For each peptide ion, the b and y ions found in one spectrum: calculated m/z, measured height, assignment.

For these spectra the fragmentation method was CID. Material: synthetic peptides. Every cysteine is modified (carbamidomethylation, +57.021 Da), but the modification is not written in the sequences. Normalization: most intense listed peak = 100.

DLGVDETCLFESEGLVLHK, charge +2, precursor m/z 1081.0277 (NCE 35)
385.208 (8.0) "b(4)"
397.256 (19.0) "y(3)"
496.324 (24.0) "y(4)"
500.235 (6.0) "b(5)"
506.277 (2.0) "y(9)++"
579.811 (3.0) "y(10)++"
609.408 (6.0) "y(5)"
629.278 (12.0) "b(6)"
636.353 (1.0) "y(11)++"
666.430 (39.0) "y(6)"
716.369 (3.0) "y(12)++"
730.325 (18.0) "b(7)"
766.893 (10.0) "y(13)++"
795.472 (24.0) "y(7)"
831.414 (32.0) "y(14)++"
882.504 (81.0) "y(8)"
888.927 (26.0) "y(15)++"
890.356 (15.0) "b(8)"
938.461 (17.0) "y(16)++"
966.972 (82.0) "y(17)++"
1003.440 (32.0) "b(9)"
1007.975 (14.0) "b(18)++"
1011.547 (73.0) "y(9)"
1023.514 (96.0) "y(18)++"
1150.509 (20.0) "b(10)"
1158.615 (100.0) "y(10)"
1271.699 (42.0) "y(11)"
1279.551 (20.0) "b(11)"
1366.583 (5.0) "b(12)"
1431.730 (54.0) "y(12)"
1495.626 (7.0) "b(13)"
1532.778 (43.0) "y(13)"
1552.647 (4.0) "b(14)"
1661.820 (18.0) "y(14)"
1665.731 (13.0) "b(15)"
1764.800 (14.0) "b(16)"
1776.847 (21.0) "y(15)"
1877.884 (5.0) "b(17)"
1932.937 (2.0) "y(17)"

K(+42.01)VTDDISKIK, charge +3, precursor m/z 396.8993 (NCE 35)
147.113 (3.0) "y(1)"
238.166 (6.0) "y(4)++"
260.197 (4.0) "y(2)"
270.181 (16.0) "b(2)"
294.708 (24.0) "y(5)++"
352.221 (20.0) "y(6)++"
371.229 (3.0) "b(3)"
388.292 (7.0) "y(3)"
409.735 (3.0) "y(7)++"
460.258 (100.0) "y(8)++"
465.251 (1.0) "b(8)++"
475.324 (71.0) "y(4)"
486.256 (11.0) "b(4)"
509.793 (17.0) "y(9)++"
521.793 (2.0) "b(9)++"
588.408 (3.0) "y(5)"
601.283 (56.0) "b(5)"
703.435 (5.0) "y(6)"
714.367 (3.0) "b(6)"
818.462 (1.0) "y(7)"
929.494 (1.0) "b(8)"

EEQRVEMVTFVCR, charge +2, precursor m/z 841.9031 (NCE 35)
335.150 (1.0) "y(2)"
434.218 (2.0) "y(3)"
543.252 (4.0) "b(4)"
581.286 (5.0) "y(4)"
625.298 (1.0) "b(10)++"
642.321 (4.0) "b(5)"
648.831 (3.0) "y(10)++"
674.832 (1.0) "b(11)++"
682.334 (9.0) "y(5)"
712.860 (100.0) "y(11)++"
754.847 (3.0) "b(12)++"
771.363 (10.0) "b(6)"
777.382 (40.0) "y(12)++"
781.403 (7.0) "y(6)"
902.404 (2.0) "b(7)"
912.443 (17.0) "y(7)"
1001.472 (6.0) "b(8)"
1041.486 (13.0) "y(8)"
1102.520 (3.0) "b(9)"
1140.554 (9.0) "y(9)"
1249.588 (4.0) "b(10)"
1348.657 (4.0) "b(11)"
1508.687 (4.0) "b(12)"

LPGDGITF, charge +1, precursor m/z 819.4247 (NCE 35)
267.134 (9.0) "y(2)"
268.166 (3.0) "b(3)"
383.193 (38.0) "b(4)"
440.214 (41.0) "b(5)"
552.266 (7.0) "y(5)"
553.298 (72.0) "b(6)"
609.288 (29.0) "y(6)"
654.346 (76.0) "b(7)"
706.341 (100.0) "y(7)"

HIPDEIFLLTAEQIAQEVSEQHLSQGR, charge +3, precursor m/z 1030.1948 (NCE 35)
447.231 (1.0) "y(4)"
697.374 (2.0) "y(6)"
825.433 (2.0) "y(7)"
955.472 (1.0) "y(17)++"
1005.996 (2.0) "y(18)++"
1041.507 (2.0) "y(9)"
1062.538 (2.0) "y(19)++"
1119.080 (1.0) "y(20)++"
1140.576 (1.0) "y(10)"
1192.614 (2.0) "y(21)++"
1313.677 (2.0) "y(23)++"
1321.677 (1.0) "b(23)++"
1419.717 (100.0) "y(25)++"
1468.714 (1.0) "y(13)"

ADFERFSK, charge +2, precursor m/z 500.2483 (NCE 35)
147.113 (1.0) "y(1)"
187.071 (2.0) "b(2)"
234.145 (2.0) "y(2)"
334.140 (2.0) "b(3)"
381.213 (3.0) "y(3)"
407.216 (100.0) "y(6)++"
427.196 (1.0) "b(7)++"
463.182 (2.0) "b(4)"
464.730 (11.0) "y(7)++"
537.314 (10.0) "y(4)"
619.283 (3.0) "b(5)"
666.357 (7.0) "y(5)"
766.352 (4.0) "b(6)"
813.425 (7.0) "y(6)"
853.384 (10.0) "b(7)"

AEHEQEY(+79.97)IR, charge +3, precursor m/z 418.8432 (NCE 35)
175.119 (17.0) "y(1)"
201.087 (11.0) "b(2)"
234.098 (2.0) "b(4)++"
266.120 (8.0) "y(3)++"
288.203 (63.0) "y(2)"
298.127 (22.0) "b(5)++"
330.641 (22.0) "y(4)++"
338.146 (12.0) "b(3)"
362.648 (47.0) "b(6)++"
394.671 (11.0) "y(5)++"
459.192 (4.0) "y(6)++"
467.188 (17.0) "b(4)"
484.163 (23.0) "b(7)++"
527.721 (44.0) "y(7)++"
531.233 (100.0) "y(3)"
540.705 (4.0) "b(8)++"
592.243 (22.0) "y(8)++"
595.247 (29.0) "b(5)"
660.275 (38.0) "y(4)"
724.290 (8.0) "b(6)"
967.319 (3.0) "b(7)"

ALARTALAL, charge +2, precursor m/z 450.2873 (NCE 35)
132.102 (6.0) "y(1)"
185.128 (2.0) "b(2)"
203.139 (18.0) "y(2)"
316.223 (2.0) "y(3)"
349.221 (7.0) "b(7)++"
384.740 (100.0) "b(8)++"
387.260 (4.0) "y(4)"
513.314 (5.0) "b(5)"
584.352 (5.0) "b(6)"
697.436 (38.0) "b(7)"
768.473 (37.0) "b(8)"

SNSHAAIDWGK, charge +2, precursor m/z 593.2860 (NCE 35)
202.082 (3.0) "b(2)"
204.134 (6.0) "y(2)"
289.114 (2.0) "b(3)"
345.184 (3.0) "y(6)++"
380.703 (3.0) "y(7)++"
390.214 (100.0) "y(3)"
398.683 (7.0) "b(8)++"
426.173 (12.0) "b(4)"
449.233 (31.0) "y(8)++"
491.723 (2.0) "b(9)++"
492.749 (40.0) "y(9)++"
497.210 (23.0) "b(5)"
505.241 (24.0) "y(4)"
520.233 (2.0) "b(10)++"
549.770 (6.0) "y(10)++"
568.247 (15.0) "b(6)"
618.325 (15.0) "y(5)"
681.331 (23.0) "b(7)"
689.362 (41.0) "y(6)"
760.399 (49.0) "y(7)"
796.358 (87.0) "b(8)"
897.458 (13.0) "y(8)"
982.438 (13.0) "b(9)"
984.490 (10.0) "y(9)"
1039.459 (11.0) "b(10)"